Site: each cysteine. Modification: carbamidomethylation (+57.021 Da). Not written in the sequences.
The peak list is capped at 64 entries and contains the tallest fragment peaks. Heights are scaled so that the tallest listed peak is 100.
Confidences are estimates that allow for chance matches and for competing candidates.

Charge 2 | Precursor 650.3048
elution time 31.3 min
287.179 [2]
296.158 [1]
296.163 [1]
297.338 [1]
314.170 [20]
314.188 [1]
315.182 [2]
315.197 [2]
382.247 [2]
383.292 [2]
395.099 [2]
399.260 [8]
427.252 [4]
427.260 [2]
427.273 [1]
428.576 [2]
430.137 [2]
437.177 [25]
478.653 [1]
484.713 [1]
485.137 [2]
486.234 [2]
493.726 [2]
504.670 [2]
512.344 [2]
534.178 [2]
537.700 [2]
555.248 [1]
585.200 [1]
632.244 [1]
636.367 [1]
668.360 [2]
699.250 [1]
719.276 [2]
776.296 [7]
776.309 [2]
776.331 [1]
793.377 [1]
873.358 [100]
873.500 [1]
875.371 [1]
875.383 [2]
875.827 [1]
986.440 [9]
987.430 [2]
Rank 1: EAIIPGSVY(ph)DR, 99%
PTMs: phosphorylation on Y9 | Precursor mass error: +3.3 ppm | Intensity explained: 79% | Cleavages seen: 5 of 10 | Species: Homo sapiens | Observed mass: 1298.595 Da | Order not shown by the fragments: E1-I3, V8-R11
Peak labels: 296.163: b3-H2O; 314.170: b3; 399.260: a4; 427.252: b4; 430.137: int SVY(ph); 437.177: y7^2; 484.713: y8-H2O^2; 493.726: y8^2; 632.244: y4; 668.360: b7; 719.276: y5; 776.296: y6; 873.358: y7; 986.440: y8

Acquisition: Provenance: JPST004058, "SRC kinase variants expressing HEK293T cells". Sample from Homo sapiens. Conditions of this sample: strain: HEK293T; material: cell lysate; extract: TiO2 phosphopeptide enrichment. Enzyme used for proteolysis: trypsin.